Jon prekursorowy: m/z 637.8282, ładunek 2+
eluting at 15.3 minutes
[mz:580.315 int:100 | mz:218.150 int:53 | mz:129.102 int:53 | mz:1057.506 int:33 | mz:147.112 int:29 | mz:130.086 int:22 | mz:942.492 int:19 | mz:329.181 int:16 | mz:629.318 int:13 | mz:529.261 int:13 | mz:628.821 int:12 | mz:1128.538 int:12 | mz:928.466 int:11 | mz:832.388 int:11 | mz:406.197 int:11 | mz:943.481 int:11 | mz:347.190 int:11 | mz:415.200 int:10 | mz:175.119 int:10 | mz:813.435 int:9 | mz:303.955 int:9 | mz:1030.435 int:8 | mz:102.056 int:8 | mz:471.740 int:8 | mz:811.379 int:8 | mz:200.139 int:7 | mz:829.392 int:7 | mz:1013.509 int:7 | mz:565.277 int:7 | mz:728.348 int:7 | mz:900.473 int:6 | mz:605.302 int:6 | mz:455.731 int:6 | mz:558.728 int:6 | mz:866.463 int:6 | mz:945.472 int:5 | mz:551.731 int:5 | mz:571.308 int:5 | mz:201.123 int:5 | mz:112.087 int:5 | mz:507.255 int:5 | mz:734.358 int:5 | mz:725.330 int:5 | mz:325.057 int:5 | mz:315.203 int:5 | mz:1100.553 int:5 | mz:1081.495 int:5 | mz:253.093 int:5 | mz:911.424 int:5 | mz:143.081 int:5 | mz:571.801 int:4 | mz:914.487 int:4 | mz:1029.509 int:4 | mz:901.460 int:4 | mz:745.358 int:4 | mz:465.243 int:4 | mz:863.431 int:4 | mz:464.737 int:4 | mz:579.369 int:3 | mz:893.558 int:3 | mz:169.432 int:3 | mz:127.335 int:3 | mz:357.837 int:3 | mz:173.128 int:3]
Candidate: DHRGVYTVEAK
Conf.: 0.99
Chemical formula: C55H87N17O18; Monoisotopic mass: 1273.6415 Da; Explained intensity: 73%; Cleavages seen: 9 of 10; From protein: Titin (Ttn, A2ASS6); Species: Mus musculus
Marked peaks:
[mz:580.315 int:100 [y10++] | mz:218.150 int:53 [y2] | mz:129.102 int:53 [y1-H2O] | mz:1057.506 int:33 [b9] | mz:147.112 int:29 [y1] | mz:130.086 int:22 [y1-NH3] | mz:942.492 int:19 [?] | mz:329.181 int:16 [y3-H2O] | mz:629.318 int:13 [precursor-NH3++] | mz:529.261 int:13 [b9++] | mz:628.821 int:12 [precursor-H2O++] | mz:1128.538 int:12 [b10] | mz:928.466 int:11 [b8] | mz:832.388 int:11 [?] | mz:406.197 int:11 [b7-H2O++] | mz:943.481 int:11 [?] | mz:347.190 int:11 [y3] | mz:415.200 int:10 [b7++] | mz:175.119 int:10 [?] | mz:813.435 int:9 [?] | mz:303.955 int:9 [?] | mz:1030.435 int:8 [?] | mz:102.056 int:8 [immonium E] | mz:471.740 int:8 [?] | mz:811.379 int:8 [b7-H2O] | mz:200.139 int:7 [y2-H2O] | mz:829.392 int:7 [b7] | mz:1013.509 int:7 [?] | mz:565.277 int:7 [b5] | mz:728.348 int:7 [b6] | mz:900.473 int:6 [a8] | mz:605.302 int:6 [?] | mz:455.731 int:6 [b8-H2O++] | mz:558.728 int:6 [?] | mz:866.463 int:6 [y8] | mz:945.472 int:5 [?] | mz:551.731 int:5 [?] | mz:571.308 int:5 [y10-H2O++] | mz:201.123 int:5 [y2-NH3] | mz:112.087 int:5 [immonium R-NH3] | mz:507.255 int:5 [?] | mz:734.358 int:5 [?] | mz:725.330 int:5 [?] | mz:325.057 int:5 [?] | mz:315.203 int:5 [?] | mz:1100.553 int:5 [a10] | mz:1081.495 int:5 [?] | mz:253.093 int:5 [b2] | mz:911.424 int:5 [b8-NH3] | mz:143.081 int:5 [?] | mz:571.801 int:4 [y10-NH3++] | mz:914.487 int:4 [?] | mz:1029.509 int:4 [a9] | mz:901.460 int:4 [?] | mz:745.358 int:4 [?] | mz:465.243 int:4 [b8++ isotope] | mz:863.431 int:4 [?] | mz:464.737 int:4 [b8++] | mz:579.369 int:3 [?] | mz:893.558 int:3 [?] | mz:169.432 int:3 [?] | mz:127.335 int:3 [?] | mz:357.837 int:3 [?] | mz:173.128 int:3 [?]]

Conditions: Organism of origin: Mus musculus. The digest was prepared with trypsin. Instrument used: Q Exactive HF. Fragmentation used: HCD.